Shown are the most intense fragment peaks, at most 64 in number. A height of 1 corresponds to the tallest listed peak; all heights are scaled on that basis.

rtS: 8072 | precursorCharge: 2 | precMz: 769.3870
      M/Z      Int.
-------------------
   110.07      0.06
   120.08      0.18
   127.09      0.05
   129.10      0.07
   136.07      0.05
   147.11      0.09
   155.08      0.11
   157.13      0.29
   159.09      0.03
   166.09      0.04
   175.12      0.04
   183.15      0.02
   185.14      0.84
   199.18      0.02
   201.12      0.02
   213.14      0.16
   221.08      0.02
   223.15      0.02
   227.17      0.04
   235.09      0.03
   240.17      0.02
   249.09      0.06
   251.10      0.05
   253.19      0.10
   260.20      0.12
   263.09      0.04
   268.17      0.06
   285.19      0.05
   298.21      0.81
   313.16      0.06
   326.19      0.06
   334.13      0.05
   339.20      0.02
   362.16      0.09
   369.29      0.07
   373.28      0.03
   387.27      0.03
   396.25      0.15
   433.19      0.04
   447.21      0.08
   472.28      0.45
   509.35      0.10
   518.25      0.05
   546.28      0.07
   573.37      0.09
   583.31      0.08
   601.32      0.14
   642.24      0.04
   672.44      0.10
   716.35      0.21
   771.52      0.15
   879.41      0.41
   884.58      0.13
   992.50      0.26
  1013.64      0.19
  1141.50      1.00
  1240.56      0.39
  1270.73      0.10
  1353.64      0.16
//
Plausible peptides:
1) ALLVC(mmts)LYDQ(deam)PDLK (confidence 0.99)
Modifications: methylthio (MMTS) blocking on C5 and deamidation on Q9; Molecular formula: C69H112N14O21S2; Theoretical neutral mass: 1536.7568 Da; Share of listed intensity explained: 58%; Protein's organism: Heligmosomoides polygyrus; Precursor neutral mass: 1536.759 Da
Ions assigned:
m/z 1141.50: y9
m/z 298.21: b3
m/z 472.28: y4
m/z 879.41: y7
m/z 1240.56: y10
m/z 157.13: a2
m/z 992.50: y8
m/z 716.35: y6
m/z 1353.64: y11
m/z 601.32: y5
m/z 260.20: y2
m/z 362.16: int LVC(mmts)
m/z 147.11: y1
m/z 583.31: y5-H2O
m/z 546.28: b5
m/z 129.10: y1-H2O
m/z 136.07: immonium Y
m/z 227.17: int LL
m/z 263.09: int C(mmts)L
m/z 199.18: int LL-CO

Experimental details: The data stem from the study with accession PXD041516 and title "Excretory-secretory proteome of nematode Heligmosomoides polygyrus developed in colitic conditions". Sample from Heligmosomoides polygyrus bakeri. Experimental condition: material: excretory-secretory products; time: L4 stage (6 days post infection). Digest: trypsin. Mass spectrometer: LTQ Orbitrap Elite.